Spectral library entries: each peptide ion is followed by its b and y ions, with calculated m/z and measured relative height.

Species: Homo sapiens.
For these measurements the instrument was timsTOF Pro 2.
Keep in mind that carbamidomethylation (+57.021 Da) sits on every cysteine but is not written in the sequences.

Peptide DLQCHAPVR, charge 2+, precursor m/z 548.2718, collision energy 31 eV
371.240 <635> "y3";
442.277 <885> "y4";
579.336 <635> "y5";
654.266 <628> "b5";
725.304 <689> "b6";
739.367 <966> "y6";
867.425 <1000> "y7"

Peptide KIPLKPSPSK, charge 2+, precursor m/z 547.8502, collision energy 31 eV
331.198 <283> "y3";
339.239 <729> "b3";
515.282 <805> "y5";
580.418 <396> "b5";
643.377 <541> "y6";
756.461 <547> "y7";
853.514 <1000> "y8";
948.588 <830> "b9";
966.598 <667> "y9"

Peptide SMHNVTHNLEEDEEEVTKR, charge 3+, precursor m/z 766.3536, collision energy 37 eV
356.139 <354> "b3";
404.182 <446> "b7 2+";
461.203 <1000> "b8 2+";
470.182 <364> "b4";
503.330 <357> "y4";
517.745 <531> "b9 2+";
567.767 <697> "y9 2+";
569.250 <279> "b5";
582.267 <279> "b10 2+";
670.298 <286> "b6";
704.302 <538> "b12 2+";
761.415 <259> "y6";
807.357 <139> "b7";
914.440 <507> "y15 2+";
971.461 <405> "y16 2+";
1005.485 <435> "y8";
1039.990 <428> "y17 2+";
1134.527 <330> "y9"

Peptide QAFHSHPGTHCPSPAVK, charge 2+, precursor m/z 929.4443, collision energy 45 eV
347.171 <1000> "b3";
598.356 <887> "y6";
708.321 <637> "b6";
805.374 <541> "b7";
1150.567 <645> "y11";
1287.626 <306> "y12"

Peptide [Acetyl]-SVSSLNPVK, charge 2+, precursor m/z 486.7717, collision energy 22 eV
229.118 <142> "b2";
316.150 <137> "b3";
457.277 <421> "y4";
516.266 <81> "b5";
570.361 <423> "y5";
657.393 <317> "y6";
744.425 <1000> "y7";
843.493 <98> "y8"

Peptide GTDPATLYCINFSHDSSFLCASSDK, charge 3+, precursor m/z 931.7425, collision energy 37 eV
371.156 <439> "b4";
464.216 <406> "y8 2+";
543.241 <467> "b6";
656.325 <683> "b7";
667.272 <333> "y6";
677.291 <289> "y12 2+";
780.356 <433> "y7";
819.388 <622> "b8";
851.362 <628> "y15 2+";
927.424 <150> "y8";
987.920 <889> "y17 2+";
1014.456 <500> "y9";
1069.451 <456> "y18 2+";
1092.503 <645> "b10";
1125.993 <122> "y19 2+";
1176.517 <711> "y20 2+";
1179.512 <283> "b21 2+";
1260.562 <1000> "y22 2+"

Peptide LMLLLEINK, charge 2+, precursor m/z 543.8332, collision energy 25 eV
261.156 <720> "y2";
374.240 <414> "y3";
503.282 <359> "y4";
584.384 <565> "b5";
616.366 <362> "y5";
713.427 <577> "b6";
826.511 <1000> "b7";
940.554 <251> "b8"

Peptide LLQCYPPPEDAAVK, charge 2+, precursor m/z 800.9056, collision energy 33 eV
355.234 <971> "b3";
515.265 <779> "b4";
678.328 <743> "b5";
729.378 <1000> "y7";
826.430 <343> "y8";
923.483 <450> "y9"

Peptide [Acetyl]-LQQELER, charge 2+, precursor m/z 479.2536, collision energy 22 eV
284.160 <293> "b2";
304.162 <207> "y2";
412.219 <163> "b3";
417.246 <184> "y3";
541.262 <217> "b4";
546.288 <379> "y4";
654.346 <198> "b5";
674.347 <1000> "y5";
783.388 <143> "b6"

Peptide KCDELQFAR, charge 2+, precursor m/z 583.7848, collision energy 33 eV
393.224 <346> "y3";
521.283 <516> "y4";
634.367 <535> "y5";
763.410 <560> "y6";
878.437 <598> "y7";
921.413 <780> "b7";
1038.467 <1000> "y8"

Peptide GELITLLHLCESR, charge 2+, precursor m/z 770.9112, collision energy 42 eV
262.151 <663> "y2";
300.155 <534> "b3";
413.239 <347> "b4";
514.287 <647> "b5";
551.224 <565> "y4";
627.371 <435> "b6";
664.308 <1000> "y5";
801.367 <363> "y6";
877.514 <244> "b8";
914.451 <518> "y7";
990.598 <352> "b9";
1027.535 <301> "y8";
1128.583 <347> "y9";
1241.667 <399> "y10"

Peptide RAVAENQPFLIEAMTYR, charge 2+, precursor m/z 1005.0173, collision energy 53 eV
338.182 <245> "y2";
570.270 <533> "y4";
641.308 <1000> "y5";
770.350 <258> "y6";
866.448 <672> "b8";
883.434 <419> "y7";
996.518 <271> "y8";
1126.600 <437> "b10";
1239.684 <524> "b11";
1240.639 <738> "y10";
1368.698 <284> "y11";
1368.727 <542> "b12";
1570.805 <314> "b14"

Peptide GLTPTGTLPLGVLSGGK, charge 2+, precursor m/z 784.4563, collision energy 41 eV
348.188 <1000> "y4";
461.272 <896> "y5";
470.261 <736> "b5";
527.282 <507> "b6";
617.362 <792> "y7";
741.414 <569> "b8";
827.499 <868> "y9";
838.467 <729> "b9";
940.583 <257> "y10";
1041.630 <458> "y11";
1098.652 <590> "y12";
1296.752 <639> "y14"